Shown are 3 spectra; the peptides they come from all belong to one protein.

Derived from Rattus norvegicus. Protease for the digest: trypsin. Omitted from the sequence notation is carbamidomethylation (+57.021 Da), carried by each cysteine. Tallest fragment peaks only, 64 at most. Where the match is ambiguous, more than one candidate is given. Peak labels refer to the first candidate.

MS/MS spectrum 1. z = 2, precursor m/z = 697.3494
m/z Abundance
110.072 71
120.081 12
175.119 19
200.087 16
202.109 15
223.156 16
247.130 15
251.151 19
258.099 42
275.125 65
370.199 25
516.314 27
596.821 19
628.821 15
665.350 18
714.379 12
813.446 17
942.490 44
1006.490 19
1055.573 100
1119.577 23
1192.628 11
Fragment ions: imm. H 110.07 | y1 175.12 | internal HL-CO 223.16 | a2 247.13 | internal HL 251.15 | b2 275.13 | b3-H2O 370.20 | y4 516.31 | y10-CH4SO 2+ 596.82 | y10 2+ 628.82 | precursor-CH4SO 2+ 665.35 | y6-CH4SO 714.38 | y7-CH4SO 813.45 | y8-CH4SO 942.49 | y8 1006.49 | y9-CH4SO 1055.57 | y9 1119.58 | y10-CH4SO 1192.63
Match: HHLEVM[Oxidation]DELVR
Posterior probability: 99%
Not ruled out: none in contention

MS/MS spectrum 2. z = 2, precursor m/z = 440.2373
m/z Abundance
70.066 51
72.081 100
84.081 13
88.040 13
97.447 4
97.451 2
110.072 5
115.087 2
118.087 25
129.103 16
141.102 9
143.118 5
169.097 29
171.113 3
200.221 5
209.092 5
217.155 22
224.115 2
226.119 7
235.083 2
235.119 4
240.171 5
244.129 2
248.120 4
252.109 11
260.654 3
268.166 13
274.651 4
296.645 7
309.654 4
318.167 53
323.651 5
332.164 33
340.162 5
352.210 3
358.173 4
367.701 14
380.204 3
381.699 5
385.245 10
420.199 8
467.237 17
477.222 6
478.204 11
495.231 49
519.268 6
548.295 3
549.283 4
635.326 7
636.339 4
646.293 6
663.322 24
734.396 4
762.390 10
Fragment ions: imm. P 70.07 | imm. V 72.08 | imm. K-NH3 84.08 | a1 88.04 | imm. H 110.07 | y1 118.09 | internal PA-CO 141.10 | internal AV-CO 143.12 | internal PA 169.10 | internal AV 171.11 | y2 217.16 | internal NH-CO 224.12 | b2-H2O 226.12 | internal HP 235.12 | b2 244.13 | b4 2+ 248.12 | internal NH 252.11 | internal PAV 268.17 | b5 2+ 296.65 | b6-NH3 2+ 323.65 | b6 2+ 332.16 | b3-H2O 340.16 | b3 358.17 | internal KNH 380.20 | b7 2+ 381.70 | y4 385.25 | internal NHPA 420.20 | a4 467.24 | b4-H2O 477.22 | b4-NH3 478.20 | b4 495.23 | a6 635.33 | b6-NH3 646.29 | b6 663.32 | a7 734.40 | b7 762.39
Match: DKNHPAVV
Posterior probability: 99%
Not ruled out: none in contention

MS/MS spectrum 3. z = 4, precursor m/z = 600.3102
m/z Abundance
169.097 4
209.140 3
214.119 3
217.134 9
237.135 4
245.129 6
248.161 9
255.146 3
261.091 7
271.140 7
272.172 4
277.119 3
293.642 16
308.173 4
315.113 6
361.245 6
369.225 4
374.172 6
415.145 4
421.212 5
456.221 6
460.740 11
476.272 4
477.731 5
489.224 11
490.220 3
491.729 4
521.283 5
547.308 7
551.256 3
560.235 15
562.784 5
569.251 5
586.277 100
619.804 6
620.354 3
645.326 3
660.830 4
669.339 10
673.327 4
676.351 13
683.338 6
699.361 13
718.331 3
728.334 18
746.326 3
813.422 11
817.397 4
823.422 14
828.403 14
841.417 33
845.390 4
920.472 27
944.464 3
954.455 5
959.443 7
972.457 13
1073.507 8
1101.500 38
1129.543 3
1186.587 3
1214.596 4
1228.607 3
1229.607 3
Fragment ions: b2 214.12 | y2 248.16 | b3 271.14 | internal GIH 308.17 | y3 361.25 | internal PFE 374.17 | y8 2+ 460.74 | y4 476.27 | b5 521.28 | y5 547.31 | internal PFEAD 560.24 | b6 620.35 | y6 676.35 | b13 2+ 683.34 | y7 823.42 | y8 920.47 | b12 1228.61 | b12 isotope 1229.61
Match: VNGIHVVEHEGGHLPFEADITK
Posterior probability: 99%
Not ruled out: none in contention

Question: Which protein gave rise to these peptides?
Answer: Beta-glucuronidase (Gusb, P06760).

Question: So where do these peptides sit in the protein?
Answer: VNGIHVVEHEGGHLPFEADITK (134-155), HHLEVMDELVR (421-431), DKNHPAVV (433-440).

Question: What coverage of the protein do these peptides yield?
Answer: That is 41 of 648 residues, so 6%.